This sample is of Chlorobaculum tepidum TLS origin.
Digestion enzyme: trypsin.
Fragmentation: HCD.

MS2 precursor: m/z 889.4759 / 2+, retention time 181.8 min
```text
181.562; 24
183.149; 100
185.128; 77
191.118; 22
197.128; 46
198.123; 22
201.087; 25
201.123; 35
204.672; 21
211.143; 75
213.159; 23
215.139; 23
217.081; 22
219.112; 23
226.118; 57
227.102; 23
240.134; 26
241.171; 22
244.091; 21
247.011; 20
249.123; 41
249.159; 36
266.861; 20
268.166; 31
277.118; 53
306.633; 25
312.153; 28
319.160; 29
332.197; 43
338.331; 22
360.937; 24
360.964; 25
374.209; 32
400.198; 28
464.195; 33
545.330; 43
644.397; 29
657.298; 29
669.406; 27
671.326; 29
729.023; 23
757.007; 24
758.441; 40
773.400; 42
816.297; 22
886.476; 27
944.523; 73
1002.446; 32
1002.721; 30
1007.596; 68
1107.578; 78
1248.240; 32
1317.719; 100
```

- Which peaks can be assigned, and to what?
  y3 +DGK 319.16, y5 +LL 545.33, y6 +V 644.40, y7 +N 758.44, y8 +W 944.52, y9 +Y 1107.58, y11 +PL 1317.72, b2 +LA 185.13, b3 +F 332.20, internal-PLY 374.21, internal-WNV 400.20, internal-YWN 464.20, internal-PLYWNV 773.40

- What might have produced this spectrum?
  LAFEPLYWNVLLDGK, 0.99

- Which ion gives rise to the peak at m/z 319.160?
  Ion: y3. m/z: 319.160. Corresponds to the last 3 residues (DGK), charge 1+.